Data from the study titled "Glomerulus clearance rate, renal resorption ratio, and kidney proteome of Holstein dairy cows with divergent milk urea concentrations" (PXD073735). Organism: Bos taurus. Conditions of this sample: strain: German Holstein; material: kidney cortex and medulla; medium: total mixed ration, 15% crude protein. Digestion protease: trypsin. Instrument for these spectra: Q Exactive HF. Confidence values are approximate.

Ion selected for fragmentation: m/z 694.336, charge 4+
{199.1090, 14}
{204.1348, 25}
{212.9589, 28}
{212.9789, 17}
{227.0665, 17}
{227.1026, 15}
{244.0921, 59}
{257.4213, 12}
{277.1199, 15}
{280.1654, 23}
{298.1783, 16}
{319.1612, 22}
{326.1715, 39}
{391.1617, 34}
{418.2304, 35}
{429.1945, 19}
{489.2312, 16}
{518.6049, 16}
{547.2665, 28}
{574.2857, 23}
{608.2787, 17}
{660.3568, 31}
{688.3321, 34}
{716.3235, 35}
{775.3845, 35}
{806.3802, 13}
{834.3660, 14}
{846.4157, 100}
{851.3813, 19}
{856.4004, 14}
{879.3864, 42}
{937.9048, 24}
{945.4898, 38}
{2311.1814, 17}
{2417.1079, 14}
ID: DQFPEVYVPTVFENYVADIEVDGK with an M+1 precursor
Confidence in the match: 90%
Elemental formula: C128H185N27O42; Intensity explained: 76%; Bonds covered: 12 of 23; Residues the ladder does not order: D1-Q2, P4-V6, V8-Y15, G23-K24
Peak identities: {"199.11": "internal-PT", "204.13": "y2", "227.07": "b2-NH3", "227.10": "internal-PE", "244.09": "b2", "277.12": "internal-FE", "280.17": "internal-VPT-H2O", "298.18": "internal-VPT", "319.16": "y3", "326.17": "internal-PEV", "391.16": "b3", "418.23": "y4", "489.23": "internal-PEVY", "547.27": "y5", "574.29": "internal-PTVFE", "660.36": "y6", "688.33": "a6", "716.32": "b6", "775.38": "y7", "846.42": "y8", "879.39": "b7", "945.49": "y9"}